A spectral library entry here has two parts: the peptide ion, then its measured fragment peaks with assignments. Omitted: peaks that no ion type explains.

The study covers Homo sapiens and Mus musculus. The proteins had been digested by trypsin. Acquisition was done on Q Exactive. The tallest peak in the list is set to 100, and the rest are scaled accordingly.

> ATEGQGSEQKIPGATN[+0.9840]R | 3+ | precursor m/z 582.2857
145.097:23(a2) 155.081:19(b2-H2O) 173.092:15(b2) 175.119:24(y1) 231.097:4(int TE) 257.160:4(int QK)
284.125:8(b3-H2O) 308.655:20(y6++) 462.229:5(y4) 519.255:11(y5) 616.305:100(y6) 629.822:12(y12++)
693.852:5(y13++) 722.363:31(y14++) 729.396:11(y7) 777.885:8(y15-H2O++) 786.883:18(y15++)
Certainty: 95%

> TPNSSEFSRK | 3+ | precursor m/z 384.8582
84.045:34(immonium E-H2O) 84.081:89(immonium K-NH3) 87.056:11(immonium N) 102.055:37(immonium E) 112.087:14(immonium R-NH3) 120.081:100(immonium F)
129.102:92(y1-H2O) 130.086:18(y1-NH3) 147.113:20(y1) 171.113:22(a2) 269.161:23(y4++) 351.176:99(y9+++)
390.245:24(y3) 411.706:8(y7-H2O++) 420.712:15(y7++) 469.217:9(y8-NH3++) 477.735:28(y8++) 517.745:9(y9-NH3++)
526.264:32(y9++) 537.315:33(y4) 666.349:10(y5) 753.383:12(y6) 840.419:15(y7) 954.467:8(y8)
Certainty: 99%